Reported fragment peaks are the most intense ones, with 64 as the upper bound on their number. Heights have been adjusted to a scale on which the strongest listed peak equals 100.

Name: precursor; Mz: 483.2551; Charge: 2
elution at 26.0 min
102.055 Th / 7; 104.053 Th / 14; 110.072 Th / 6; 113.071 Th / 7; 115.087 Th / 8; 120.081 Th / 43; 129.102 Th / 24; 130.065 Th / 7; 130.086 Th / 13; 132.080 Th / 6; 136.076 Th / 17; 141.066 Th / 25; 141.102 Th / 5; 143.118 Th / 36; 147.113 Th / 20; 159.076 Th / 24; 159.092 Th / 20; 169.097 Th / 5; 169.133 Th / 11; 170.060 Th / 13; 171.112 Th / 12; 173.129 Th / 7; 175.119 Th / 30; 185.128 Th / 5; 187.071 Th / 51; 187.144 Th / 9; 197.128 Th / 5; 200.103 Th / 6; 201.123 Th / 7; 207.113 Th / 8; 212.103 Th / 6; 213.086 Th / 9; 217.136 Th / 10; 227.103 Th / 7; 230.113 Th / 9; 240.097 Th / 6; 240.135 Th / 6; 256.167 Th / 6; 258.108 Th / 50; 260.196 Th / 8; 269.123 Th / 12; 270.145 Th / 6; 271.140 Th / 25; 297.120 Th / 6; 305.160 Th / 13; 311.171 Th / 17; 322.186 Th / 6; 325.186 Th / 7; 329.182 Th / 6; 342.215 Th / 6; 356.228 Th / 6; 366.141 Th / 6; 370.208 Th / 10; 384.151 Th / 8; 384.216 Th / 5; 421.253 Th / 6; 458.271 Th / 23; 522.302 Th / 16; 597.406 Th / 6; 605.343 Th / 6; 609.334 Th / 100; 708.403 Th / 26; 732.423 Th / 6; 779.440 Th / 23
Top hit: ADAVSTVFR
How sure: 99%
Explained intensity: 50% | From protein: PUB domain-containing protein (PCOR1329_LOCUS16412, A0ABN9R4N2) | Position in protein: 35-43
Labelled peaks:
175.119  y1
322.186  y2
421.253  y3
522.302  y4
609.334  y5
708.403  y6
779.440  y7
187.071  b2
258.108  b3
305.160  y2-NH3
240.097  b3-H2O
159.076  a2
230.113  a3
143.118  int(AV-CO)
171.112  int(AV)
173.129  int(TV-CO)
201.123  int(TV)
120.081  F immonium

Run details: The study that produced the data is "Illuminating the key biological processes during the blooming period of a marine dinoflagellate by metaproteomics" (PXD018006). Species of origin: Prorocentrum donghaiense. Recorded for this sample: material: cells (field phytoplankton); setting: coastal sea, dinoflagellate bloom area; extract: tryptic peptides, high-pH reversed-phase fraction. The proteins had been digested by trypsin. Which instrument and fragmentation? Q Exactive HF and HCD.